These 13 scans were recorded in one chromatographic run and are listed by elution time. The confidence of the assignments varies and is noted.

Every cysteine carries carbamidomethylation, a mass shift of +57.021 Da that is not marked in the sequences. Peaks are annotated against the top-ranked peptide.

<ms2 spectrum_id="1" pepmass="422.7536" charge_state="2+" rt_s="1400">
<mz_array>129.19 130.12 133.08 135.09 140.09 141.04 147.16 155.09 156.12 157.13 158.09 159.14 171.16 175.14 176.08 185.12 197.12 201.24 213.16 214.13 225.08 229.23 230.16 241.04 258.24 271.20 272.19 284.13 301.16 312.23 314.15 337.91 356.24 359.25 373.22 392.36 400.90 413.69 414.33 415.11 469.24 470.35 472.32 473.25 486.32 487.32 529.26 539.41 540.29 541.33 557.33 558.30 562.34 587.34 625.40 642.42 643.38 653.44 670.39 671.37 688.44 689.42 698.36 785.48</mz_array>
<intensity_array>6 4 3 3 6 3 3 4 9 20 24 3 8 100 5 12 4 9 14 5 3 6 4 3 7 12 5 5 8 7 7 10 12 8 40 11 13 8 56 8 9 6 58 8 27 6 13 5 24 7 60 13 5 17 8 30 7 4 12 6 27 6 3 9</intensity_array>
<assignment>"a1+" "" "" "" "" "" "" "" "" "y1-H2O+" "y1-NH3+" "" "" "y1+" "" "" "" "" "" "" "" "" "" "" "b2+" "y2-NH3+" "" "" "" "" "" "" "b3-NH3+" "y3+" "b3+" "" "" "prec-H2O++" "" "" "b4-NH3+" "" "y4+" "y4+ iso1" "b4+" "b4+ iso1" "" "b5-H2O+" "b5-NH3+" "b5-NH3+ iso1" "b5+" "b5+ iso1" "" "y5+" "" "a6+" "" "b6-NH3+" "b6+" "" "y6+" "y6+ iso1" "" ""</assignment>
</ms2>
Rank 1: RTDLAIR
Est. probability: 99%
PTMs: none | Bond coverage: 6 of 6 | Organism: Mycolicibacterium smegmatis | Measured neutral mass: 843.493 Da

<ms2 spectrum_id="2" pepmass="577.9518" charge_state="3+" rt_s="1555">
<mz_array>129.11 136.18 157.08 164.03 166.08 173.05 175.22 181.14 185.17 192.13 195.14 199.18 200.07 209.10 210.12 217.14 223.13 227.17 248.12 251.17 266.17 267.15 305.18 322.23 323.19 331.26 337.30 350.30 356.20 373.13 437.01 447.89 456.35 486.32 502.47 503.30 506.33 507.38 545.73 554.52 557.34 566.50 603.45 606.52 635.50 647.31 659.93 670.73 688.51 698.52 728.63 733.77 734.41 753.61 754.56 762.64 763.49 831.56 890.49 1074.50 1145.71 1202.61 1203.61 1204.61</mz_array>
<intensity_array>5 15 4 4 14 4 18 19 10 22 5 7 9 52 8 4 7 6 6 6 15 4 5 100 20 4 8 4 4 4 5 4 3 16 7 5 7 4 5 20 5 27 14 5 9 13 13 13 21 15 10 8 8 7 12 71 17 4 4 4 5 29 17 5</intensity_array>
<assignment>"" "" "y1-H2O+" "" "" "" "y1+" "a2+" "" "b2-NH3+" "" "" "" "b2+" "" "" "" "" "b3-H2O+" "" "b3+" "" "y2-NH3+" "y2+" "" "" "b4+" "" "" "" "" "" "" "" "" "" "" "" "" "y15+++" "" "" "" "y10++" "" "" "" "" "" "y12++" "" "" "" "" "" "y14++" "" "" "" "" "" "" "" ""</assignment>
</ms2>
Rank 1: AHGAALAETTSREDFR
Est. probability: 99%
PTMs: none | Bond coverage: 7 of 15 | Organism: Mycolicibacterium smegmatis | Measured neutral mass: 1730.834 Da

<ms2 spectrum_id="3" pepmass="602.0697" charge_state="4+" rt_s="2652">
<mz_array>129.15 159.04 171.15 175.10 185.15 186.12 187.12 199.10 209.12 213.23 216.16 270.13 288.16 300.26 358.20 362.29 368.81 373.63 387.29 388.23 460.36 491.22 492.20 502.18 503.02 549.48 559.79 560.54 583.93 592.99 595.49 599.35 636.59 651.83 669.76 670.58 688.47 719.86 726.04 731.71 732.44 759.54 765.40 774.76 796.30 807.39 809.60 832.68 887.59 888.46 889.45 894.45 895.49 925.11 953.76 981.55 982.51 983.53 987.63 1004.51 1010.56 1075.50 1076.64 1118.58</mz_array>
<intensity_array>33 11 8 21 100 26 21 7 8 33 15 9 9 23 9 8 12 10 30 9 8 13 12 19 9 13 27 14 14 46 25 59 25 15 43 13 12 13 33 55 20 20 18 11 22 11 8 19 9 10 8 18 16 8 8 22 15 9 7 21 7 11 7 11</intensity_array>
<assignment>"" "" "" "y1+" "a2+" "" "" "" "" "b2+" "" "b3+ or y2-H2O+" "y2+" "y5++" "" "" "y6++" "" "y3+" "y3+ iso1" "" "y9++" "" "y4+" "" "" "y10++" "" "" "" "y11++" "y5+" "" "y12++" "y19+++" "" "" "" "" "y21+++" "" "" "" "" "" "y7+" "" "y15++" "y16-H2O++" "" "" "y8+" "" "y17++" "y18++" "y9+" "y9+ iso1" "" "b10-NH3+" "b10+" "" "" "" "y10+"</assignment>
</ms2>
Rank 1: LVGETGGKDFVLAHSSAHPDVLR
Est. probability: 99%
PTMs: none | Bond coverage: 18 of 22 | Organism: Mycolicibacterium smegmatis | Measured neutral mass: 2404.250 Da

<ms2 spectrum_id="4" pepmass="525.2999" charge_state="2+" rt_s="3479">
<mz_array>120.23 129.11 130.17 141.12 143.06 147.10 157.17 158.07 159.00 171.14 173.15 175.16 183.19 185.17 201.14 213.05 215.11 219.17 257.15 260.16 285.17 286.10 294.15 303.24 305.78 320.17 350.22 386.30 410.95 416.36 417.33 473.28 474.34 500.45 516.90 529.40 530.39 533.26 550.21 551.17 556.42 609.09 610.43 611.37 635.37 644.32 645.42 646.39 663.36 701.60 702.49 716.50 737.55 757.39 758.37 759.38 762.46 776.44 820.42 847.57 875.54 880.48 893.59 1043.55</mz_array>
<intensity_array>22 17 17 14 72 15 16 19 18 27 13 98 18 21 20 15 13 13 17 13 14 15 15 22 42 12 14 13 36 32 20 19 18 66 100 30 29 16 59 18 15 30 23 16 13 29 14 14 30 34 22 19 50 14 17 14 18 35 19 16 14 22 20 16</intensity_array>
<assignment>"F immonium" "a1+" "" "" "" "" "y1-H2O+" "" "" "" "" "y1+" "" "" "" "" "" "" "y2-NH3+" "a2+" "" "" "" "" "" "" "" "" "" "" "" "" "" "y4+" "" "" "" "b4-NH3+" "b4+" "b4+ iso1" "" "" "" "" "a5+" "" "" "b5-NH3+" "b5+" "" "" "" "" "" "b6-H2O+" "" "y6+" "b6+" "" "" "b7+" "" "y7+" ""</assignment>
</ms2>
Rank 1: RMFDLLVR
Est. probability: 99%
PTMs: none | Bond coverage: 6 of 7 | Organism: Mycolicibacterium smegmatis | Measured neutral mass: 1048.585 Da

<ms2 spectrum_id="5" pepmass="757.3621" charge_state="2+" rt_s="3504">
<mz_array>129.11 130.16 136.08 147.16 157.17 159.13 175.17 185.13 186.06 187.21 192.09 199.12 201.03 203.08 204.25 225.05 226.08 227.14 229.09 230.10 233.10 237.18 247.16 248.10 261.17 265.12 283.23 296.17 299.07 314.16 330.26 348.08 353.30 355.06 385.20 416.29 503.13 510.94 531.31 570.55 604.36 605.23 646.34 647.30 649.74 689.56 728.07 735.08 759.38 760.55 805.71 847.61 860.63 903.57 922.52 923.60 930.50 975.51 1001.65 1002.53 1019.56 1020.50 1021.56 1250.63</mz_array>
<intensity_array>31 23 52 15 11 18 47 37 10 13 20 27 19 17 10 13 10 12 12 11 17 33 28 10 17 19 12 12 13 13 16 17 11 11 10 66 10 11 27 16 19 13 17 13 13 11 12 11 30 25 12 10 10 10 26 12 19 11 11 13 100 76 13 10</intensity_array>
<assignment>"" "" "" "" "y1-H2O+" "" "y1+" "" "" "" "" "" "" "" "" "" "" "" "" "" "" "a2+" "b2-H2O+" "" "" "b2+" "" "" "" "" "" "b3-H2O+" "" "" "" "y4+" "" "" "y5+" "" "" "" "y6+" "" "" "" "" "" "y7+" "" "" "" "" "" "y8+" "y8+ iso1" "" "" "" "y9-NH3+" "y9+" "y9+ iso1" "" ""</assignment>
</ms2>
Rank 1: YTTEPYLDDGALR
Est. probability: 99%
PTMs: none | Bond coverage: 8 of 12 | Organism: Mycolicibacterium smegmatis | Measured neutral mass: 1512.710 Da

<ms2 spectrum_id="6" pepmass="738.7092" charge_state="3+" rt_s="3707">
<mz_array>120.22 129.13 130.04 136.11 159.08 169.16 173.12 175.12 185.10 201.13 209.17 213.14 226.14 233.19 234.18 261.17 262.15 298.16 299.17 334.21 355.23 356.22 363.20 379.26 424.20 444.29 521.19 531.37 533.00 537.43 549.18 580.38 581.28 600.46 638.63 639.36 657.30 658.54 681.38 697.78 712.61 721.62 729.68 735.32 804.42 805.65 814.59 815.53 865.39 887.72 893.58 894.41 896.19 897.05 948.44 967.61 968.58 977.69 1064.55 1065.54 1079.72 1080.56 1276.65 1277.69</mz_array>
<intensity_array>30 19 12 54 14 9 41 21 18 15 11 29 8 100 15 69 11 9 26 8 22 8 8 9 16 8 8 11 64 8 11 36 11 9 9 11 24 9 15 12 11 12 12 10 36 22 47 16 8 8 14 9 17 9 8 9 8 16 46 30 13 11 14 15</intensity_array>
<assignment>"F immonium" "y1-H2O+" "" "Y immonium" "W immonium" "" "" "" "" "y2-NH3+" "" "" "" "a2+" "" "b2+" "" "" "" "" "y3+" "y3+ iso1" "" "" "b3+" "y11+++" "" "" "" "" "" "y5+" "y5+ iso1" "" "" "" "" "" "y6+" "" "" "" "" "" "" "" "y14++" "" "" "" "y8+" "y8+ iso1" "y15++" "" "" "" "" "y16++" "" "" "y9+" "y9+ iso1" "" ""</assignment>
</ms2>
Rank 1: FLYYPAENHWVLTPQHAK
Est. probability: 90%
PTMs: none | Bond coverage: 9 of 17 | Organism: Mycolicibacterium smegmatis | Measured neutral mass: 2213.106 Da

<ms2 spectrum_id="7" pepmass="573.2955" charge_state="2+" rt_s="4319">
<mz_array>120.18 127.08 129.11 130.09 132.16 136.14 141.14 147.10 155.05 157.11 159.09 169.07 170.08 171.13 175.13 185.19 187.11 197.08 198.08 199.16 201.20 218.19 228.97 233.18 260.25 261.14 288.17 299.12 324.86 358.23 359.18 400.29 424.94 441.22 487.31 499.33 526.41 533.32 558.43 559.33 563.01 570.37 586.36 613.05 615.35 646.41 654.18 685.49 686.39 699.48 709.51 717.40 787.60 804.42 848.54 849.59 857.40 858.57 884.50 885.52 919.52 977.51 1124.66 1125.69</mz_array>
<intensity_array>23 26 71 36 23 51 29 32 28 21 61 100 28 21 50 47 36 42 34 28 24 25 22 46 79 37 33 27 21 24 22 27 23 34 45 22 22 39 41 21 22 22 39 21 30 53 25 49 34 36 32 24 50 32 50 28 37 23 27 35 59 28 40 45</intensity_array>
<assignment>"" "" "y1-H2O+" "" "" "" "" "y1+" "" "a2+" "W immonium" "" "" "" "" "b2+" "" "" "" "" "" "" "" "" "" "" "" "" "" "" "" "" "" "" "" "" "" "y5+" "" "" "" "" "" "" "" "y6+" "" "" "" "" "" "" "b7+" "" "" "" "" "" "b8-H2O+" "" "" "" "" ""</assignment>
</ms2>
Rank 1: LAWELSSDPK
Est. probability: 80%
Measured neutral mass: 1144.576 Da

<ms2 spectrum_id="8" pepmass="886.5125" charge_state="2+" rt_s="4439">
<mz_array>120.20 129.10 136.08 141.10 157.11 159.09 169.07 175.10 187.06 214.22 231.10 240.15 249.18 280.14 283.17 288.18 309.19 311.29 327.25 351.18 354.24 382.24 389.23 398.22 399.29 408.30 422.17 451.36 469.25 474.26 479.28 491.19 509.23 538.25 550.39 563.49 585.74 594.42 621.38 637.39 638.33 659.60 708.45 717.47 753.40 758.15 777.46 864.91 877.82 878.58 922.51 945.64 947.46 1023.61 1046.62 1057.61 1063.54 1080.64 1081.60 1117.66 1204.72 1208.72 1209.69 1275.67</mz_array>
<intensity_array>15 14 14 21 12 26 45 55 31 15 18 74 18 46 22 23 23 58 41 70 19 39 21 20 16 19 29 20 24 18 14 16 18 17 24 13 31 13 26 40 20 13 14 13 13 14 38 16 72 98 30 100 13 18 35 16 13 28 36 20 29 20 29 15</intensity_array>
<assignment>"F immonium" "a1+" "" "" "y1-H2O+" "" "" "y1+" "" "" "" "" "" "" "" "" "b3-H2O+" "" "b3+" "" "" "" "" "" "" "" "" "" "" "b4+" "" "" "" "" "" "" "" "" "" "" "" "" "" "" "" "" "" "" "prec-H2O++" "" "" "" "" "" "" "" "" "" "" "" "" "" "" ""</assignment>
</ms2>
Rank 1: RLGFLEAQGGGTILLAR
Est. probability: 90%
PTMs: none | Bond coverage: 3 of 16 | Organism: Mycolicibacterium smegmatis | Measured neutral mass: 1771.010 Da

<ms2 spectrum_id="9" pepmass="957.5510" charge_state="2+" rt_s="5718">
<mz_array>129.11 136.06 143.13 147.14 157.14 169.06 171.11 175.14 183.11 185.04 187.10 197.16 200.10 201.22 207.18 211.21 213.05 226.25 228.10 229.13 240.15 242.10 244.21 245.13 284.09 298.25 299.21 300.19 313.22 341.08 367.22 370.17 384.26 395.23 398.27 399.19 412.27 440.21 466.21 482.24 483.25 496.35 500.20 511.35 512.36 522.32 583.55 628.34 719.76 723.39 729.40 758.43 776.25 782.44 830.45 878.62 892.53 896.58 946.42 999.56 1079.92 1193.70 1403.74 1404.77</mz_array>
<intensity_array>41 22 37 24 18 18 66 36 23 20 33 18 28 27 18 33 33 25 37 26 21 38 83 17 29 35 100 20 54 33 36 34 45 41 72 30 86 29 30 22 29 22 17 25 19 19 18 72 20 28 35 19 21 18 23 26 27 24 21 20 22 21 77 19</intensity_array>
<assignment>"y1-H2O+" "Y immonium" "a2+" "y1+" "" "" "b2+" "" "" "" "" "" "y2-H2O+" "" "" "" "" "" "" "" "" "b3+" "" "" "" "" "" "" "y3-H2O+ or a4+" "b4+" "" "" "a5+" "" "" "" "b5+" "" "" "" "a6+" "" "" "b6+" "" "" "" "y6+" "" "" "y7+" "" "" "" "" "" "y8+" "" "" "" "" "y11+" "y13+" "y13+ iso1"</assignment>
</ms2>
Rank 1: IGAVAVPLSTLYTPAEIAK
Est. probability: 99%
PTMs: none | Bond coverage: 10 of 18 | Organism: Mycolicibacterium smegmatis | Measured neutral mass: 1913.087 Da

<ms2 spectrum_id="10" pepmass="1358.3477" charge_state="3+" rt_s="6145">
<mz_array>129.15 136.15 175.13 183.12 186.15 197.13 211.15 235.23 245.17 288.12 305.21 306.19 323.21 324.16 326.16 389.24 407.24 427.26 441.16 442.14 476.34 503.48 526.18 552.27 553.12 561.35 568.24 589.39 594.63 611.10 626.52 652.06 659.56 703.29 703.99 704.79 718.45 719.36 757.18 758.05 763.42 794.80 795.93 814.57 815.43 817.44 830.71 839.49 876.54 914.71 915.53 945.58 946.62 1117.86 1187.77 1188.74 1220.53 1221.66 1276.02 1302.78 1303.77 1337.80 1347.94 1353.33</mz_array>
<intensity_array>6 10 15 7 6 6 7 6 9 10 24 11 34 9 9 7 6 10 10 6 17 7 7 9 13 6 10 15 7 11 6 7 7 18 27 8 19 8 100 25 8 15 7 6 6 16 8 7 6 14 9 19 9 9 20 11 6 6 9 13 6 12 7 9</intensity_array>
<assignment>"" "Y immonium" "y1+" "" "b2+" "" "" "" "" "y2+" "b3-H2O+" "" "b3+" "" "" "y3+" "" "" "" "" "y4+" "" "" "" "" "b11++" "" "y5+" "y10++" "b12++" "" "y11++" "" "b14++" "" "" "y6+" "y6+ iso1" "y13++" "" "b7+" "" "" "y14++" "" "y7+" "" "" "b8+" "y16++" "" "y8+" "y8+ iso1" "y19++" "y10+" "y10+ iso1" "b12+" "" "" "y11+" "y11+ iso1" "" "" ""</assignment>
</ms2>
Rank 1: NAHPM(ox)PVLSSAVNALSAYYQDSLDPLDNKQVELSTIR
Est. probability: 99%
PTMs: oxidation on M5 | Bond coverage: 21 of 36 | Organism: Mycolicibacterium smegmatis | Measured neutral mass: 4072.021 Da

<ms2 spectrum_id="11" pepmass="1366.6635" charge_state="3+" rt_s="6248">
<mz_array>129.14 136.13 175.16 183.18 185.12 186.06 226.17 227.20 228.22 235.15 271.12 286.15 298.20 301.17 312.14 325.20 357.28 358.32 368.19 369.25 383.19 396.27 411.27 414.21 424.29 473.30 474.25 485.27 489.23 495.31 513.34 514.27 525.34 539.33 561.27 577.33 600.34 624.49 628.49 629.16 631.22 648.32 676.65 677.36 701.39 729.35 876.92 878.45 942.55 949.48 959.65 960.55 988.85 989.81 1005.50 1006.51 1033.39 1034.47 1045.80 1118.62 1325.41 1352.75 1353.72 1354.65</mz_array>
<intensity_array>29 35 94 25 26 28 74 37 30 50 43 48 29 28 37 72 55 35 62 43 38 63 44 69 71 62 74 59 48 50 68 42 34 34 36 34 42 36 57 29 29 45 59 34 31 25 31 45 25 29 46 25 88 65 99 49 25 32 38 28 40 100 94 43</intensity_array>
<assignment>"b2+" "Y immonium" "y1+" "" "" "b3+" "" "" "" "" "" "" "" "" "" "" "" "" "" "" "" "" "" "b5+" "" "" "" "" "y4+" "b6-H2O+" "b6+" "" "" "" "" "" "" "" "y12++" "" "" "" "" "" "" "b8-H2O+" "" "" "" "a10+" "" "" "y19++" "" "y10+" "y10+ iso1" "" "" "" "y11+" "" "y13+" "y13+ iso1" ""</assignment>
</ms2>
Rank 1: GAGLDVYATEPCTDSPLFDLPQVVVTPHLGASTAEAQDR
Est. probability: 90%
PTMs: only the fixed ones | Bond coverage: 11 of 38 | Organism: Mycolicibacterium smegmatis | Measured neutral mass: 4096.969 Da

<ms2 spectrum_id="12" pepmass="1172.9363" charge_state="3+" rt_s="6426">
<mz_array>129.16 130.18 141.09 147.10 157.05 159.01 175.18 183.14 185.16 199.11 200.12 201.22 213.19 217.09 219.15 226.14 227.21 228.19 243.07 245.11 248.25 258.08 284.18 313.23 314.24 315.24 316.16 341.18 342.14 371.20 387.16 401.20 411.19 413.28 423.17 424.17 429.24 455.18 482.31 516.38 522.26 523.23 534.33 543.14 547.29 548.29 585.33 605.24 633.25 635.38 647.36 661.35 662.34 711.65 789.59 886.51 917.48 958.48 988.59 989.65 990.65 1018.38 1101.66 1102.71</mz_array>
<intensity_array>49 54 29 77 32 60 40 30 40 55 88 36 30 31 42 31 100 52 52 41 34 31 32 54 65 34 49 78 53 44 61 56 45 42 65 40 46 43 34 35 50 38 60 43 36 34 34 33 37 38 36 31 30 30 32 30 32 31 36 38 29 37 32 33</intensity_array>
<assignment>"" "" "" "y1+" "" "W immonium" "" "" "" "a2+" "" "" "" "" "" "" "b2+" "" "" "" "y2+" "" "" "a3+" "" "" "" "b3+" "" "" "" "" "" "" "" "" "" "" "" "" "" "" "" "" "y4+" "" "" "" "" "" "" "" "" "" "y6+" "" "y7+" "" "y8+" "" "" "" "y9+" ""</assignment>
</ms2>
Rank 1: LLNLGNATGHPSFVMSNSFSNQVIAQIELWTK
Est. probability: 90%
PTMs: none | Bond coverage: 9 of 31 | Organism: Mycolicibacterium smegmatis | Measured neutral mass: 3515.787 Da

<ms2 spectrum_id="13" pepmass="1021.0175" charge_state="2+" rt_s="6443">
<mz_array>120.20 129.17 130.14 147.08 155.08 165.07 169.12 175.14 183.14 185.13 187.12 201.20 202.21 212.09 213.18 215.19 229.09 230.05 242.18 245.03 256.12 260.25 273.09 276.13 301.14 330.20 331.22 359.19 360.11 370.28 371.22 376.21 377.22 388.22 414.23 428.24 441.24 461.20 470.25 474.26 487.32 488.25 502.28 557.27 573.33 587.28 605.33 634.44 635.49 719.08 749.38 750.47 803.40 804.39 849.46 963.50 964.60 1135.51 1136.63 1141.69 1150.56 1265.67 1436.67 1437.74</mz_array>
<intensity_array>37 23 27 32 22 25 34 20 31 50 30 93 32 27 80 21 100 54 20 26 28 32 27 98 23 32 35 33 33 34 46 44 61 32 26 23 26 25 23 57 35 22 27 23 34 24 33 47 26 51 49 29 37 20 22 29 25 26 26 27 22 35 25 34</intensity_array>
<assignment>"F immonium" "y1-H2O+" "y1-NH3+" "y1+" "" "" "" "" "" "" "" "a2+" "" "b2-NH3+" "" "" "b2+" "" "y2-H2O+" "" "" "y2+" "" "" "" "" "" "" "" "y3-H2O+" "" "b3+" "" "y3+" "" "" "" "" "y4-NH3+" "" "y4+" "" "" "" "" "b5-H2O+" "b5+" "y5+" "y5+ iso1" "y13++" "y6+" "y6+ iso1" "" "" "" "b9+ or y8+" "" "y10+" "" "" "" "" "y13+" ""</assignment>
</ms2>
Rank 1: DLFQTPGFGDTIDFVQIK
Est. probability: 99%
PTMs: none | Bond coverage: 10 of 17 | Measured neutral mass: 2040.020 Da

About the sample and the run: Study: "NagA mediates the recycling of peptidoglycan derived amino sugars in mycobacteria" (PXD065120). Sample species: Mycolicibacterium smegmatis. The sample: material: whole cells; medium: Middlebrook 7H9; time: mid-exponential phase (OD600 0.8); genotype: wild type. Digest: trypsin. The instrument was Orbitrap Fusion. MS2 resolution: low (0.5 m/z tolerance).